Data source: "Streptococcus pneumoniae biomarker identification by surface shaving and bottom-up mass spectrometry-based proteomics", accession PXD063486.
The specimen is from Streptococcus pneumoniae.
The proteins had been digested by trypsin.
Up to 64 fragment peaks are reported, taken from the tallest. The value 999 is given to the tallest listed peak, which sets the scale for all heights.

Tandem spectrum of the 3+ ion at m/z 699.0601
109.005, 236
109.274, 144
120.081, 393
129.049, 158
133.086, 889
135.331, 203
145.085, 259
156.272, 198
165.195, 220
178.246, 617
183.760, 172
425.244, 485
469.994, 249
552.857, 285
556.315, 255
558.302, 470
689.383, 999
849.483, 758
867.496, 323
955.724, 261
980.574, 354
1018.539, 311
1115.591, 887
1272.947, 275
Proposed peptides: {"KAEINPLTLPTVEPLSTSGK": "90%"}
Modified residues: none
Formula: C93H159N23O31
Calculated mass: 2094.1572 Da
Matched intensity: 52%
Source protein: Immunoglobulin A1 protease (iga, Q59947)
Species: Streptococcus pneumoniae
Measured neutral mass: 2094.158 Da
Order not fixed by the main ion series: K1-N5, P6-T8, T11-E13, P14-K20
Fragment matches:
109.005, 236 [unknown]
109.274, 144 [unknown]
120.081, 393 [unknown]
129.049, 158 [unknown]
133.086, 889 [unknown]
135.331, 203 [unknown]
145.085, 259 [unknown]
156.272, 198 [unknown]
165.195, 220 [unknown]
178.246, 617 [unknown]
183.760, 172 [unknown]
425.244, 485 [b(4)-NH3]
469.994, 249 [unknown]
552.857, 285 [unknown]
556.315, 255 [b(5)]
558.302, 470 [y(11)^2]
689.383, 999 [y(7)]
849.483, 758 [b(8)-H2O]
867.496, 323 [b(8)]
955.724, 261 [unknown]
980.574, 354 [b(9)]
1018.539, 311 [y(10)]
1115.591, 887 [y(11)]
1272.947, 275 [unknown]